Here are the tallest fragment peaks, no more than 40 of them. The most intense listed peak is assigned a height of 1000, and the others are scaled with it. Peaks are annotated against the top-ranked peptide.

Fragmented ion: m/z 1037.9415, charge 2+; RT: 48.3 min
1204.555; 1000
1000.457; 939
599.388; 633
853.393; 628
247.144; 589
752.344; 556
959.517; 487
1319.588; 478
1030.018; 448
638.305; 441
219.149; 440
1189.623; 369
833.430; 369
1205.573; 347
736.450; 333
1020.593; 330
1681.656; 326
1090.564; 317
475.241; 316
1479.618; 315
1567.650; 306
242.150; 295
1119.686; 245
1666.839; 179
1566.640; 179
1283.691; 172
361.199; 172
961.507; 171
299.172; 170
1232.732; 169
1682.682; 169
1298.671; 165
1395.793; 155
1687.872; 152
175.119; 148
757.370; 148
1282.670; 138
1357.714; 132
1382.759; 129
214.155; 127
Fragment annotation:
  175.119 y1 +R
  361.199 y2 +W
  475.241 y3 +N
  638.305 y4 +Y
  752.344 y5 +N
  853.393 y6 +T
  1000.457 y7 +F
  1204.555 y9 +GF
  1319.588 y10 +D
  1479.618 y11 +C[Carbamidomethyl]
  1566.640 y12 +S
  1681.656 y13 +D
  247.144 b2 +VF
  219.149 a2
  1567.650 y12 M+1
Assignment: VFFDSC[Carbamidomethyl]DGFFTNYNWR
Confidence: near certain, 99%
Modifications: carbamidomethylation on C6; Calculated monoisotopic mass: 2073.8679 Da; Intensity explained: 52%; Cleavages seen: 13 of 15; Organism: Homo sapiens

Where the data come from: Organism: Homo sapiens. The sample: run type: fraction series; strain: MHCC97H; material: cells; health: hepatocellular carcinoma; method: Q Exactive, data-dependent LC-MS/MS; fraction: fraction 17. Fragmentation mode: HCD.